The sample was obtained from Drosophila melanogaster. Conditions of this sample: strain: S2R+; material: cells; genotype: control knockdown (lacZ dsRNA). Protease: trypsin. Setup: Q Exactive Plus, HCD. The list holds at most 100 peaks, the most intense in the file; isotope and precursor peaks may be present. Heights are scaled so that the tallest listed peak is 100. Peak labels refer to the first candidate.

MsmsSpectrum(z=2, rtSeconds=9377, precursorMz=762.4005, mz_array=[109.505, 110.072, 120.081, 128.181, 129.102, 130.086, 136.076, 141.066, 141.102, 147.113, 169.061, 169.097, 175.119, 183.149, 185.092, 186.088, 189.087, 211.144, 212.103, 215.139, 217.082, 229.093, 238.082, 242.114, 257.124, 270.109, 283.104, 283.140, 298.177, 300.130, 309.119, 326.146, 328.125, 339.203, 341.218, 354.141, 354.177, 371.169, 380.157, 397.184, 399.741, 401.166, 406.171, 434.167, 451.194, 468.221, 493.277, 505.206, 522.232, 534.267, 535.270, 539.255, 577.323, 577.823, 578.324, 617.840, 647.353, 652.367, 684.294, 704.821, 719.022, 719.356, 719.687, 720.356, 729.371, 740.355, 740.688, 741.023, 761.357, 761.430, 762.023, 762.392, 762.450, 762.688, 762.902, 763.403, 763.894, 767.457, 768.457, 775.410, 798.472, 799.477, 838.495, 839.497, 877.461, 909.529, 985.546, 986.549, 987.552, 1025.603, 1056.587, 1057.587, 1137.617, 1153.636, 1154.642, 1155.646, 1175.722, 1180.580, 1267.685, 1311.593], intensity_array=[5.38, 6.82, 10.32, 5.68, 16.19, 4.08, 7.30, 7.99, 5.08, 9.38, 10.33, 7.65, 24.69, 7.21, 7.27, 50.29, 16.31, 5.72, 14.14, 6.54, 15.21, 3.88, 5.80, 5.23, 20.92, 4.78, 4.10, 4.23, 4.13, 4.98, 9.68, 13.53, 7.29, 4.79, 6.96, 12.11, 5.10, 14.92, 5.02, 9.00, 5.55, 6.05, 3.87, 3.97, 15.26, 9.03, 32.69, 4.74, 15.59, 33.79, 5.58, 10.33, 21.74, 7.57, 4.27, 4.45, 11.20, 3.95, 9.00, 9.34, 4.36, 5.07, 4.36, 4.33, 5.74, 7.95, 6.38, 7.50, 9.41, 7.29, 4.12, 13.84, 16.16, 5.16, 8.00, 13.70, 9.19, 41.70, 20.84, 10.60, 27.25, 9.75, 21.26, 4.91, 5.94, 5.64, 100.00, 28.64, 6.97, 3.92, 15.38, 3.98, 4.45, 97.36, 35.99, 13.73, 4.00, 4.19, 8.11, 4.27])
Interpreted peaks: y1 +R 175.119; y4 +PFD 534.267; y5 +L 647.353; y6 +Q 775.410; y8 +PI 985.546; y8++ 493.277; y9 +A 1056.587; y10 +P 1153.636; y10++ 577.323; y11 +N 1267.685; b2 +AN 186.088; b3 +A 257.124; b4 +N 371.169; b5 +P 468.221; b6 +A 539.255; b9 +PIQ 877.461; b2-NH3 169.061; b4-NH3 354.141; b5-NH3 451.194; b6-NH3 522.232; internal-PA-CO 141.102; internal-PA 169.097; internal-PI-CO 183.149; internal-PI 211.144; internal-NP 212.103; internal-ANP 283.140; internal-NAN 300.130; internal-PIQ 339.203; internal-ANPA 354.177; internal-NANP 397.184; imm. F 120.081; y4 M+1 535.270; y10++ M+1 577.823; y10++ M+2 578.324; y8 M+1 986.549; y8 M+2 987.552; y9 M+1 1057.587; y10 M+1 1154.642; y10 M+2 1155.646
Putative peptide: ANANPAPIQLPFDR
Estimated probability: 0.99
Alternative assignments: none
Mods: none; Theoretical neutral mass: 1522.7892 Da; Error: -1.8 ppm; Intensity explained: 58%; Bonds covered: 9 of 13; Species: Drosophila melanogaster; Neutral mass: 1522.786 Da